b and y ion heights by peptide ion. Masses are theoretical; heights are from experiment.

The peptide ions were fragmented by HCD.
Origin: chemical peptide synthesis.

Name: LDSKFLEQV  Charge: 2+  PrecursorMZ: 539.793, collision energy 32
118.0863   0.360 = y1; 229.1183   1.000 = b2
246.1448   0.190 = y2; 316.1503   0.050 = b3
375.1874   0.070 = y3; 444.2453   0.140 = b4
591.3137   0.360 = b5; 704.3978   0.300 = b6
833.4404   0.600 = b7; 850.4669   0.430 = y7
961.4989   0.070 = b8; 965.4938   0.330 = y8

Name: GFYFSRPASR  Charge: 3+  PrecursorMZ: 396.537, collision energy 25
175.1190   0.020 = y1; 205.0972   0.050 = b2
337.1906   0.100 = y6++; 410.7249   0.380 = y7++
430.2408   0.040 = y4; 492.2565   1.000 = y8++

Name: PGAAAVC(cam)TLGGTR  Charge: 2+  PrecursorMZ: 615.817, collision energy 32
155.0815   0.470 = b2; 175.1190   0.150 = y1
226.1186   0.810 = b3; 276.1666   0.020 = y2
297.1557   0.580 = b4; 333.1881   0.040 = y3
368.1928   0.570 = b5; 382.6896   0.020 = y7++
390.2096   0.180 = y4; 467.2613   0.150 = b6
467.7424   0.020 = y9++; 503.2936   0.110 = y5
538.7795   0.020 = y11++; 604.3413   0.260 = y6
627.2919   0.020 = b7; 728.3396   0.020 = b8
764.3719   1.000 = y7; 863.4404   0.820 = y8
934.4775   0.760 = y9; 1005.5146   0.410 = y10
1076.5518   0.250 = y11; 1133.5731   0.500 = y12

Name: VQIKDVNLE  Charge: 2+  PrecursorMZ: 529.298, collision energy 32
148.0604   0.660 = y1; 228.1343   1.000 = b2
261.1445   0.410 = y2; 341.2183   0.150 = b3
399.2294   0.110 = b7++; 455.7715   0.030 = b8++
469.3133   0.030 = b4; 584.3402   0.300 = b5
683.4086   0.440 = b6; 717.3777   0.210 = y6
797.4516   0.860 = b7; 830.4618   0.490 = y7
910.5356   0.110 = b8; 958.5204   0.060 = y8

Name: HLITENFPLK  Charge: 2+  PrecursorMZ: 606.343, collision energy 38
147.1128   0.500 = y1; 251.1503   1.000 = b2
260.1969   0.270 = y2; 357.2496   0.930 = y3
364.2343   0.180 = b3; 465.2820   0.040 = b4
504.3181   0.200 = y4; 594.3246   0.150 = b5
618.3610   0.100 = y5; 708.3675   0.430 = b6
747.4036   0.070 = y6; 848.4512   0.210 = y7
855.4359   0.210 = b7; 961.5353   0.290 = y8
1074.6194   0.120 = y9

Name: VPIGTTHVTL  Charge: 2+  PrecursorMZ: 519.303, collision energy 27
132.1019   0.030 = y1; 197.1284   0.170 = b2
233.1496   0.220 = y2; 310.2125   0.040 = b3
332.2180   0.020 = y3; 353.6978   0.210 = b7++
367.2340   0.010 = b4; 403.2320   0.090 = b8++
421.2425   0.020 = y8++; 453.7558   0.160 = b9++
469.2769   0.030 = y4; 469.7689   1.000 = y9++
570.3246   0.020 = y5; 671.3723   0.020 = y6
706.3882   0.210 = b7; 728.3937   0.270 = y7
805.4567   0.100 = b8; 841.4778   0.200 = y8
938.5306   0.090 = y9

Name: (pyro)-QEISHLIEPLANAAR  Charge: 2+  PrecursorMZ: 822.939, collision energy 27
175.1190   0.090 = y1; 246.1561   0.020 = y2
317.1932   0.040 = y3; 354.1660   0.020 = b3
431.2361   0.060 = y4; 441.1980   0.030 = b4
502.2732   0.070 = y5; 572.3058   0.010 = b10++
578.2569   0.820 = b5; 602.8435   0.370 = y11++
615.3573   0.060 = y6; 646.3595   0.220 = y12++
691.3409   0.840 = b6; 700.3644   0.010 = b13++
702.9016   0.080 = y13++; 712.4100   1.000 = y7
804.4250   0.570 = b7; 841.4526   0.930 = y8
933.4677   0.430 = b8; 954.5367   0.890 = y9
1067.6207   0.460 = y10; 1143.6045   0.020 = b10
1204.6797   0.040 = y11; 1214.6416   0.020 = b11
1291.7117   0.020 = y12; 1328.6844   0.010 = b12
1399.7216   0.020 = b13; 1470.7587   0.020 = b14

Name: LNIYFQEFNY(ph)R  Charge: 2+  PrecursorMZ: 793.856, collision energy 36
175.1190   0.100 = y1; 228.1343   1.000 = b2
341.2183   0.150 = b3; 418.1486   0.050 = y2
532.1915   0.080 = y3; 679.2599   0.210 = y4
808.3026   0.150 = y5; 936.3611   0.020 = y6
1083.4296   0.470 = y7; 1246.4929   0.370 = y8
1359.5769   0.070 = y9

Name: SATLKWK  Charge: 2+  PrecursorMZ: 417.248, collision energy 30
147.1128   0.190 = y1; 159.0764   0.640 = b2
260.1241   0.170 = b3; 287.6892   0.040 = y4++
333.1921   0.610 = y2; 338.2130   0.510 = y5++
373.2082   0.010 = b4; 373.7316   0.250 = y6++
461.2871   0.450 = y3; 501.3031   0.040 = b5
574.3712   0.480 = y4; 675.4188   1.000 = y5
687.3824   0.070 = b6; 746.4559   0.120 = y6

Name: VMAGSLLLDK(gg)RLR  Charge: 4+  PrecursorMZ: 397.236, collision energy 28
175.1190   0.030 = y1; 229.4855   0.010 = y4+++
231.1162   0.060 = b2; 302.1533   0.010 = b3
305.5225   0.020 = y6+++; 343.2172   0.030 = y7+++
343.7246   0.490 = y4++; 359.1747   0.010 = b4
401.2381   0.200 = y5++; 446.2068   0.050 = b5
457.7802   1.000 = y6++; 514.3222   0.800 = y7++
559.2908   0.040 = b6; 570.8642   0.130 = y8++
614.3802   0.160 = y9++; 642.8909   0.460 = y10++
678.4095   0.250 = y11++